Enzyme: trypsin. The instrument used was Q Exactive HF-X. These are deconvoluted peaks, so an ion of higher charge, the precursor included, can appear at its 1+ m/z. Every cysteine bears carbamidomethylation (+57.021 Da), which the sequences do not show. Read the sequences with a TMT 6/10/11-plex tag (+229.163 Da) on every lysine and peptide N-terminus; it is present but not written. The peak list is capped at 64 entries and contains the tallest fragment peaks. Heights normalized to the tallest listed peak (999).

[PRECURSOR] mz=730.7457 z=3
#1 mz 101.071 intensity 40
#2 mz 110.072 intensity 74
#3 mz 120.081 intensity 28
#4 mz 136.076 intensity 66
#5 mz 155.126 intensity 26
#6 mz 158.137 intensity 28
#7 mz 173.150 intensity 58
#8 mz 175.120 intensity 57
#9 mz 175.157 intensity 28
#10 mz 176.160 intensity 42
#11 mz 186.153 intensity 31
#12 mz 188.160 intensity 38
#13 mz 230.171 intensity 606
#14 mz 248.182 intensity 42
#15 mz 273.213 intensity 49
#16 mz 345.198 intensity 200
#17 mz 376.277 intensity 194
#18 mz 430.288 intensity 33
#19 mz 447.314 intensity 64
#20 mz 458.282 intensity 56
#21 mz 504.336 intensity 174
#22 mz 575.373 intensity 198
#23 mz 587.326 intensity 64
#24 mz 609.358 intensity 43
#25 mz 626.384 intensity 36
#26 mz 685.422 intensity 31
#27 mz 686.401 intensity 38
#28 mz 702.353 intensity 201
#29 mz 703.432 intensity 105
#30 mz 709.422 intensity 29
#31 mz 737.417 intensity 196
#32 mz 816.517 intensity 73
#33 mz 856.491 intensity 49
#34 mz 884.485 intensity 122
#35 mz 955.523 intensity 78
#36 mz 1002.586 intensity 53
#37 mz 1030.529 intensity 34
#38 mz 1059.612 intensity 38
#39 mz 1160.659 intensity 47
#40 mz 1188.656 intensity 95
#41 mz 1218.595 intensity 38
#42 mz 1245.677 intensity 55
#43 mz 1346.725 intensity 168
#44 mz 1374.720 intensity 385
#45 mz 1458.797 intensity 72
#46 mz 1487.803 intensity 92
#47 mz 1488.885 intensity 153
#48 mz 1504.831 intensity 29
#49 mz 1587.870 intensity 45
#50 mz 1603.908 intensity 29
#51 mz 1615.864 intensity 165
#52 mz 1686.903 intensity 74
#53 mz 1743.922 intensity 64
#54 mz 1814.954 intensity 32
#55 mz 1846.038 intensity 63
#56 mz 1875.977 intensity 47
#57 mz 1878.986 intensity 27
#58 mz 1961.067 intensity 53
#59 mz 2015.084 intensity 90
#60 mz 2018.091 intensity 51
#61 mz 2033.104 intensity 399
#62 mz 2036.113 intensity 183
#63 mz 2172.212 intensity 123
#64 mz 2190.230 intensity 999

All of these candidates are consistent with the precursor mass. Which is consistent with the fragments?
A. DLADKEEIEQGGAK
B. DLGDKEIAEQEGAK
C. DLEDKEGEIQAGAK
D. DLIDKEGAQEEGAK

Answer C: DLEDKEGEIQAGAK. Count of matched b and y ions: 9 for A, 9 for B, 23 for C and 11 for D.

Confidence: 99%
Assigned peaks: 101.071 is imm. Q | 230.171 is whole tag | 345.198 is b(1)+ | 376.277 is y(1)+ | 430.288 is a(2)+ | 447.314 is y(2)+ | 458.282 is b(2)+ | 504.336 is y(3)+ | 575.373 is y(4)+ | 587.326 is b(3)+ | 686.401 is y(5)-NH3+ | 702.353 is b(4)+ | 703.432 is y(5)+ | 816.517 is y(6)+ | 1002.586 is y(8)+ | 1059.612 is b(5)+ | 1160.659 is a(6)+ | 1188.656 is b(6)+ | 1245.677 is b(7)+ | 1346.725 is a(8)+ | 1374.720 is b(8)+ | 1487.803 is b(9)+ | 1488.885 is y(10)+ | 1587.870 is a(10)+ | 1603.908 is y(11)+ | 1615.864 is b(10)+ | 1686.903 is b(11)+ | 1743.922 is b(12)+ | 1814.954 is b(13)+ | 1846.038 is y(13)+ | 2190.230 is parent+